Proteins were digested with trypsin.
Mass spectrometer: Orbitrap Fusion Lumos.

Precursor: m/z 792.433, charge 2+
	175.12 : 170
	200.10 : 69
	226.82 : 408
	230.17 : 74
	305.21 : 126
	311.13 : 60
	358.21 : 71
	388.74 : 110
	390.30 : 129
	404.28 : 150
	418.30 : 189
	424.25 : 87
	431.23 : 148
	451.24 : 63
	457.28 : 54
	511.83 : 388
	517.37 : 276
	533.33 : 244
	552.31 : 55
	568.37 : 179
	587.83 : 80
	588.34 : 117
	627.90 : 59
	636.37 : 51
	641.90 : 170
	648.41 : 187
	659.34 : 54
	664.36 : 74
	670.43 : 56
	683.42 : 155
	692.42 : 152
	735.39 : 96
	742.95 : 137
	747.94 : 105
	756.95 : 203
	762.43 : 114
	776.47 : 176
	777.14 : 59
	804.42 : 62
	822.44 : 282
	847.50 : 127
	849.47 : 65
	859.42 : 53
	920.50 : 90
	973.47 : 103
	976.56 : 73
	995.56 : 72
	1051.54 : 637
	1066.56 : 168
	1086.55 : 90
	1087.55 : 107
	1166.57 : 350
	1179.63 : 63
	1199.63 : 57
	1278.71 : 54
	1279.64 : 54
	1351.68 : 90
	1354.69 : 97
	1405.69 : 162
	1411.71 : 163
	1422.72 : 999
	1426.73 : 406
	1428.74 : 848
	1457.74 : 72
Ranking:
* (tmtpro)-IDMASPFIVMR | 0.99
Formula: C65[13C]7H119N15[15N]2O18S2
Calculated monoisotopic mass: 1582.8536 Da
Explained intensity: 29%
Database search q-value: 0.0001
Measured neutral mass: 1582.851 Da
Annotation:
175.12 y1
305.21 tag ion
358.21 int(PFI)
390.30 a1
418.30 b1
457.28 int(PFIV)
533.33 b2
636.37 a3
664.36 b3
762.43 y6
804.42 b5-H2O
822.44 b5
849.47 y7
920.50 y8
1051.54 y9
1066.56 b7
1166.57 y10
1179.63 b8
1278.71 b9